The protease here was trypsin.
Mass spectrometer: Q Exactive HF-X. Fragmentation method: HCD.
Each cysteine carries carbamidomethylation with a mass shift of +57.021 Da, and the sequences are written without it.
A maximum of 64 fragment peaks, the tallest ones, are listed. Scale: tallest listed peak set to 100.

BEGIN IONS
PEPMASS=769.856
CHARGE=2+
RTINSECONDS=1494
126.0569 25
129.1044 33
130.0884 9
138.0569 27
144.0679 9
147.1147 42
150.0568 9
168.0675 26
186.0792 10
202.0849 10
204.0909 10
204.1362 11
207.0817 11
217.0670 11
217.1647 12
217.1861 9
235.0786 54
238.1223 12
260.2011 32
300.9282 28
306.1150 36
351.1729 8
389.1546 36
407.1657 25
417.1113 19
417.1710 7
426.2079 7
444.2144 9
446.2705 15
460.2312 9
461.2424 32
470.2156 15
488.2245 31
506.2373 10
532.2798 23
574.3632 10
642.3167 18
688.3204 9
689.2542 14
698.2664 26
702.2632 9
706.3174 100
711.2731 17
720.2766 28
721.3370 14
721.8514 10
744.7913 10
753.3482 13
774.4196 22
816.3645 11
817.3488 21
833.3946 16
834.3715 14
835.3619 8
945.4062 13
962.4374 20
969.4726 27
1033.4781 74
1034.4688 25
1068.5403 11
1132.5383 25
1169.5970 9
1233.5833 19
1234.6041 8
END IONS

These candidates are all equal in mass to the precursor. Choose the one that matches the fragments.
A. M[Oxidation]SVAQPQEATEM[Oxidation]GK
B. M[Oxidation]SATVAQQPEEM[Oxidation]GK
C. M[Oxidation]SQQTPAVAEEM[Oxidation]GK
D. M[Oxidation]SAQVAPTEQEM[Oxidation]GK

Candidate B. Series b and y, matched ions: 4 for A, 14 for B, 4 for C and 6 for D.

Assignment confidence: 0.99
Marked peaks: {"y1 +K": 147.1147, "y2 +G": 204.1362, "y3 +M[Oxidation]": 351.1729, "y6 +PEE": 706.3174, "y7 +Q": 834.3715, "y8 +Q": 962.4374, "y9 +A": 1033.4781, "y10 +V": 1132.5383, "y11 +T": 1233.5833, "b2 +M[Oxidation]S": 235.0786, "b3 +A": 306.1150, "b4 +T": 407.1657, "b5 +V": 506.2373, "b8 +AQQ": 833.3946, "y1-H2O": 129.1044, "y1-NH3": 130.0884, "y6-CH4SO": 642.3167, "y7-NH3": 817.3488, "y8-NH3": 945.4062, "y9-CH4SO": 969.4726, "y10-CH4SO": 1068.5403, "y11-CH4SO": 1169.5970, "b2-H2O": 217.0670, "b4-H2O": 389.1546, "b5-H2O": 488.2245, "b8-NH3": 816.3645, "a2": 207.0817}